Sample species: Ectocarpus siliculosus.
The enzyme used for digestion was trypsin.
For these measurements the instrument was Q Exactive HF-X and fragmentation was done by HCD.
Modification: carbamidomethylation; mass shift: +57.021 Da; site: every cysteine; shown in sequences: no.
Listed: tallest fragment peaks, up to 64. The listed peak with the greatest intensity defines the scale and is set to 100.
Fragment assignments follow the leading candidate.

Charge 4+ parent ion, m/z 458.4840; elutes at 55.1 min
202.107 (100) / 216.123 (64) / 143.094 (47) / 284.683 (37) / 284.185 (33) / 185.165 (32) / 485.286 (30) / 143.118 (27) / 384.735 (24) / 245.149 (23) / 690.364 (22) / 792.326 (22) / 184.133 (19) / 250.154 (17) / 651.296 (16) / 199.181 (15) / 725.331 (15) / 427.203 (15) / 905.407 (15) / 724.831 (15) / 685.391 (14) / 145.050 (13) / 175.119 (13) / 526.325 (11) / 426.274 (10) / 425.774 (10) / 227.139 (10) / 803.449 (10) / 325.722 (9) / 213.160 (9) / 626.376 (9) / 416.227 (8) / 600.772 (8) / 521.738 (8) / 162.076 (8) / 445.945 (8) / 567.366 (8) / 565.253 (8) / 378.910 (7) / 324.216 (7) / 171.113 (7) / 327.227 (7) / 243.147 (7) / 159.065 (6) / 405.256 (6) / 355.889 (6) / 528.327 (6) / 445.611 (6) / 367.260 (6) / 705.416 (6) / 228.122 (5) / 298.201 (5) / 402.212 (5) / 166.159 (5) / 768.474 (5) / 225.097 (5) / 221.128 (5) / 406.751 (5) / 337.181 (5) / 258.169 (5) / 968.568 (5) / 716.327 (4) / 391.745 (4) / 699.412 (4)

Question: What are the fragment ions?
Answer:
y1: 175.119
y3: 427.203
y6: 792.326
y7: 905.407
y8^2: 521.738
y9^2: 565.253
y10^2: 600.772
y11^2: 651.296
y12^2: 724.831
b2: 213.160
a2: 185.165
y12^2 isotope: 725.331

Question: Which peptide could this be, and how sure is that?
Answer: VLGLFTASHLSYDHDR
Reliability: high, 99%

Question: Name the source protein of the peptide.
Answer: alkaline phosphatase (Esi_0002_0097, D7FQ12), residues 272 to 287.